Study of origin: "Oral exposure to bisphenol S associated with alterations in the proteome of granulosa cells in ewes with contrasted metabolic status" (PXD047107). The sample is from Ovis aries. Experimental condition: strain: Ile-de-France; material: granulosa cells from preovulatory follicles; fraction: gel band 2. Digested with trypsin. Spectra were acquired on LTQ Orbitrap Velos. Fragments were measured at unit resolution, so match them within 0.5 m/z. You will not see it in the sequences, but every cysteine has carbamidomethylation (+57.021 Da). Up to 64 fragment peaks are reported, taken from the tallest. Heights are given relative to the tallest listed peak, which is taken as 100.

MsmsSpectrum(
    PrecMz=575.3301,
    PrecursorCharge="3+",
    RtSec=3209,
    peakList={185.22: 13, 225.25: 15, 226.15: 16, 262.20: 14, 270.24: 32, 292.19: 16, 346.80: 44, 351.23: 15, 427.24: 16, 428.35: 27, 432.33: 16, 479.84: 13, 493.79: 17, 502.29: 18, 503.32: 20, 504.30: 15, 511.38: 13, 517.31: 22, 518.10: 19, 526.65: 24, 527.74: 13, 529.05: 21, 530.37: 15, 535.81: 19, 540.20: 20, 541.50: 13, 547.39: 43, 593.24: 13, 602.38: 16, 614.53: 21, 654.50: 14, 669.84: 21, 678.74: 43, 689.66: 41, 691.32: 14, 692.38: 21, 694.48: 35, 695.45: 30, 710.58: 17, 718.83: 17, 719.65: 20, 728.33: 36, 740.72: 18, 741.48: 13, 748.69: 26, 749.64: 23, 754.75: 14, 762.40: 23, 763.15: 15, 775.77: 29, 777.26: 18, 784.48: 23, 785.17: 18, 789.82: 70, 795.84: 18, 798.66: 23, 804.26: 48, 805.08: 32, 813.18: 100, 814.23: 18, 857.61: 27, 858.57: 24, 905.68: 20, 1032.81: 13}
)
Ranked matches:
  VGLVAVDKGVFVLNKK + a calcium ion in place of two protons (+37.947 Da) (site open): 0.90
Identified fragments:
b3+	270.24
b7++	346.80
b4-H2O+	351.23
y4+	502.29
y10++	593.24
y12++	678.74
b7+	692.38
y13++	728.33
y6+	748.69
y14++	784.48
b15++	789.82
y15++	813.18
y9+	1032.81